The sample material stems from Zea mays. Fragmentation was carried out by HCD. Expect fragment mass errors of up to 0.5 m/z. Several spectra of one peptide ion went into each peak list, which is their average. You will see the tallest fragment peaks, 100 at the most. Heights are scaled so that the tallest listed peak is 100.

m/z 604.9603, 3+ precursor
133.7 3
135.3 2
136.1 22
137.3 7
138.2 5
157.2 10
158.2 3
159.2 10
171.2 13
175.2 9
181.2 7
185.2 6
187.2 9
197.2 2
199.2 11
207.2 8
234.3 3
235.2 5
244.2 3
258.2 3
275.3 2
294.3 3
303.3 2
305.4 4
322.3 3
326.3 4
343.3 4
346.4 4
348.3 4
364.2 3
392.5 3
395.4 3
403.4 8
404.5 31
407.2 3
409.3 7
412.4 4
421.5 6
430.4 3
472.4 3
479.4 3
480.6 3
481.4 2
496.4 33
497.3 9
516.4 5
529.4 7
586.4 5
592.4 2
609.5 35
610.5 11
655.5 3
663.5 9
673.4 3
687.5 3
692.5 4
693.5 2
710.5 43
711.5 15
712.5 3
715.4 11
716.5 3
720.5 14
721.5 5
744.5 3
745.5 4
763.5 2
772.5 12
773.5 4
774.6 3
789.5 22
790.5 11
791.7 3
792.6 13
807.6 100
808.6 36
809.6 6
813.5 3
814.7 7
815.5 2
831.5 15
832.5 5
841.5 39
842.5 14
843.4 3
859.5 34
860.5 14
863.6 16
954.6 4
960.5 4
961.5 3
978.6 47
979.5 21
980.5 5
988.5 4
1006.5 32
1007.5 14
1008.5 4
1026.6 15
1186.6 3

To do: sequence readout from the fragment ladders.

With a charge of 3+, the precursor at m/z 604.9603 amounts to 1811.859 Da as a neutral molecule.

Beginning at water plus a proton (19.018), read the y ions from the C-terminus:
y1 175.2: +156.2 = R
y2 322.3: +147.1 = F
y3 409.3: +87.0 = S
y4 496.4: +87.1 = S
y5 609.5: +113.1 = L/I
y6 710.5: +101.0 = T
y7 807.6: +97.1 = P
y8 954.6: +147.0 = F
Last y ion to whole peptide (MH+): 858.3 = an open gap

b ladder from the N-terminus, baseline proton = 1.007:
b2 343.3: +342.3 = tentatively R + W, order unknown
b(n) 529.4: +186.1 = tentatively W, or A + D, or E + G, or S + V, order unknown
b(n) 586.4: +57.0 = G
b(n) 715.4: +129.0 = E
b(n) 772.5: +57.1 = G
b(n) 859.5: +87.0 = S
b(n) 1006.5: +147.0 = F

The steps fix [gap 342.3][gap 186.1]GEGSFPTLSSFR, where a mass stands for residues that they leave open. L = Leu or Ile.

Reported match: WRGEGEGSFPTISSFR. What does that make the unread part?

- WR: calculated 342.180, observed 342.3
- GE: calculated 186.064, observed 186.1
Its calculated mass is 1811.859 Da, and the precursor gives 1811.859.

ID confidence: almost certain, 99%
Annotation: 157.2 y1-H2O, 159.2 immonium W, 175.2 y1, 322.3 y2, 326.3 b2-NH3, 343.3 b2, 404.5 y7 2+, 409.3 y3, 430.4 b8 2+, 479.4 y4-NH3, 496.4 y4, 497.3 y4 M+1, 529.4 b4, 586.4 b5, 592.4 y5-NH3, 609.5 y5, 610.5 y5 M+1, 692.5 y6-H2O, 710.5 y6, 711.5 y6 M+1, 715.4 b6, 716.5 b6 M+1, 772.5 b7, 773.5 b7 M+1, 789.5 y7-H2O, 807.6 y7, 808.6 y7 M+1, 841.5 b8-H2O, 842.5 b8-H2O M+1, 859.5 b8, 860.5 b8 M+1, 954.6 y8, 988.5 b9-H2O, 1006.5 b9, 1007.5 b9 M+1